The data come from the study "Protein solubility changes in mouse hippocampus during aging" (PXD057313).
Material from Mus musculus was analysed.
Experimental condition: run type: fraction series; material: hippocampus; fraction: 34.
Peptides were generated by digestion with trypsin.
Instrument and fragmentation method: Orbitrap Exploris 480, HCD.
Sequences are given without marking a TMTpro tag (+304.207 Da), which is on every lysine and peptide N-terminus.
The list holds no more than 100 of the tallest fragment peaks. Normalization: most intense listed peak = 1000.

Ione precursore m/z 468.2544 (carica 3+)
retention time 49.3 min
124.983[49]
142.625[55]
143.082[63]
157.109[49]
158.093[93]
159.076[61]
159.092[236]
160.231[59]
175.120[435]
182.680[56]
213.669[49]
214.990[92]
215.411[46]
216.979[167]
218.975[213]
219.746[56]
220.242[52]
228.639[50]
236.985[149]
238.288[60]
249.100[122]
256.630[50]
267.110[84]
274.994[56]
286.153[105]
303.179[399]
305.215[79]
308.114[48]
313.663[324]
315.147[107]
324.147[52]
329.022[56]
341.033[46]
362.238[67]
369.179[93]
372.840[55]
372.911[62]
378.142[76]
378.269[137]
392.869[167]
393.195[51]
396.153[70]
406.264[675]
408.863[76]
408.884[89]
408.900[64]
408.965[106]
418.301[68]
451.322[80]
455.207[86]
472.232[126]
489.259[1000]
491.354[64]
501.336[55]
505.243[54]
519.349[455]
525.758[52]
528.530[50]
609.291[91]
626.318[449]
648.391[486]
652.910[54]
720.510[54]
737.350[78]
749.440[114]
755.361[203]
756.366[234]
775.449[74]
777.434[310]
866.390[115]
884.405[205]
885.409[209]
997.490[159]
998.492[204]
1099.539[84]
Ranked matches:
1. TLEEHWQR 99%
PTMs: only the fixed ones; Monoisotopic mass: 1401.7326 Da; Share of listed intensity explained: 68%; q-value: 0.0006; Protein match: Ecotropic viral integration site 5 protein (Evi5, P97366); Residues: 534-541
Interpreted peaks: 157.109 [y1-H2O], 158.093 [y1-NH3], 159.092 [W immonium], 175.120 [y1], 249.100 [EH-H2O internal], 267.110 [EH internal], 286.153 [y2-NH3], 303.179 [y2], 305.215 [intact tag], 313.663 [y4^2], 315.147 [WQ internal], 324.147 [HW internal], 369.179 [y5-H2O^2], 378.142 [EEH-H2O internal], 378.269 [a1], 396.153 [EEH internal], 406.264 [b1], 472.232 [y3-NH3], 489.259 [y3], 491.354 [a2], 501.336 [b2-H2O], 519.349 [b2], 609.291 [y4-NH3], 626.318 [y4], 648.391 [b3], 737.350 [y5-H2O], 749.440 [a4], 755.361 [y5], 777.434 [b4], 866.390 [y6-H2O], 884.405 [y6], 885.409 [y6 13C], 997.490 [y7]